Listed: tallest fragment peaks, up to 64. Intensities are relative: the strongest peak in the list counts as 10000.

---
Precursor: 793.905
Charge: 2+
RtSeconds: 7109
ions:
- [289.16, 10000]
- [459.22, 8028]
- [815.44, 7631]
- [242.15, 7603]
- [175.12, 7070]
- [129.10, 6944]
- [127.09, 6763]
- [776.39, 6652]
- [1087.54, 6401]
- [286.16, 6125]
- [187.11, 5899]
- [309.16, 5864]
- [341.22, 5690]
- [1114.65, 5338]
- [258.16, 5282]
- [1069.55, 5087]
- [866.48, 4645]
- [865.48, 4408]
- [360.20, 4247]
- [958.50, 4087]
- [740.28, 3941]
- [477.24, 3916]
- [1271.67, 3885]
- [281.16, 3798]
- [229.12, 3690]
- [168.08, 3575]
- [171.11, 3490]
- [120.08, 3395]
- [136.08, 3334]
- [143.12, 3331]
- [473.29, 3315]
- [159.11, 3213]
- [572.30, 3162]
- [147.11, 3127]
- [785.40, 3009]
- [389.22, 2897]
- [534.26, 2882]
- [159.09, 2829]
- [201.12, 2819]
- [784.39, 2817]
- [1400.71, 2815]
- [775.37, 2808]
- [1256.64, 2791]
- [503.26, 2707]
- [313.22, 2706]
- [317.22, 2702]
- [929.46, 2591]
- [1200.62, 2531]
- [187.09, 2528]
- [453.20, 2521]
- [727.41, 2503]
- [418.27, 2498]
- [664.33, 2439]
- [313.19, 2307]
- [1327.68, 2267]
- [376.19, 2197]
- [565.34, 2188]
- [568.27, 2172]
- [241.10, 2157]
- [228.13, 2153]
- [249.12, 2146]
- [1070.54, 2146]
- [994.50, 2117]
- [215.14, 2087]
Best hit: K(cm)EALENDLIVDNR
Match confidence: 0.75
Observed mass: 1585.795 Da
Explained peaks:
175.12 → y1
289.16 → y2
503.26 → y4
958.50 → y8
1087.54 → y9
1200.62 → y10
1271.67 → y11
1400.71 → y12
477.24 → b8-H2O^2
159.11 → a1
785.40 → precursor-NH3^2

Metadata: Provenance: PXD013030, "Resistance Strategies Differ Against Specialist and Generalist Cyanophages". Digested with trypsin. Mass spectrometer Q Exactive, fragmentation HCD.